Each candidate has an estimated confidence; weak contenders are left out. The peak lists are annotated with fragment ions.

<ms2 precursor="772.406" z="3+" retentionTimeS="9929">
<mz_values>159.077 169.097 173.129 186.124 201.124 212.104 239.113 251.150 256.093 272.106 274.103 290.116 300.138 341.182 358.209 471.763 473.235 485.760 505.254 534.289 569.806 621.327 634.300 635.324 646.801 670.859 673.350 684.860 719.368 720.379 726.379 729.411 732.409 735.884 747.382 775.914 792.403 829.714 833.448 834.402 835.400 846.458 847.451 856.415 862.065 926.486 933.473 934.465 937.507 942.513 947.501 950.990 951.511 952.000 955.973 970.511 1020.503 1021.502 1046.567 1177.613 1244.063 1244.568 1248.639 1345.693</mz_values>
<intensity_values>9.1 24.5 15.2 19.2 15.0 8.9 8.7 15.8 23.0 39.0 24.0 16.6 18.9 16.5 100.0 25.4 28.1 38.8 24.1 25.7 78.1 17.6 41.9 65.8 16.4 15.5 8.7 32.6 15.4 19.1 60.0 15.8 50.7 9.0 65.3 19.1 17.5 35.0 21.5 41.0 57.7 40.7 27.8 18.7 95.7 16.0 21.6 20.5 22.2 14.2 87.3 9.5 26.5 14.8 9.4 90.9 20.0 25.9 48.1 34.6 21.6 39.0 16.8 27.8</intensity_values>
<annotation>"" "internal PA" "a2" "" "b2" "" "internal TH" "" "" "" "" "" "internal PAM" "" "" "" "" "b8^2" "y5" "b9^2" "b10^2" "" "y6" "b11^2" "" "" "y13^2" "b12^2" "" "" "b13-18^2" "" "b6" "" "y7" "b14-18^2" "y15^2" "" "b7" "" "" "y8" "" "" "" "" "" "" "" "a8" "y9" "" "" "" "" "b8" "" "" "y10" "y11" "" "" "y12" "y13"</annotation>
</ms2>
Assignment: VTFRLDTHPAMVTVLEMGAAR (0.99)
PTMs: none; Molecular formula: C101H167N29O29S2; Calculated monoisotopic mass: 2314.1926 Da; Intensity explained: 51%; Cleavages seen: 12 of 20; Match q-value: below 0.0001; Protein's organism: Mus musculus; Order not fixed by the main ion series: V1-T2, F3-D6, M17-R21
Likely co-fragmented peptide: GTMLGKIEFEGQSVDFVDPNK (3+, m/z 771.05): b2 159.077, b3 290.116, y3 358.209, y4 473.235, y6 719.368, y7 834.402, y8 933.473, y9 1020.503

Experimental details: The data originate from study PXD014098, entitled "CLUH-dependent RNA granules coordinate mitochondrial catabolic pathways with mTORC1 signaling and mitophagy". The sample was taken from Mus musculus. The sample: material: primary hepatocytes; genotype: liver-specific Cluh knockout. Digest: trypsin. Precursors were fragmented using HCD; instrument: Q Exactive.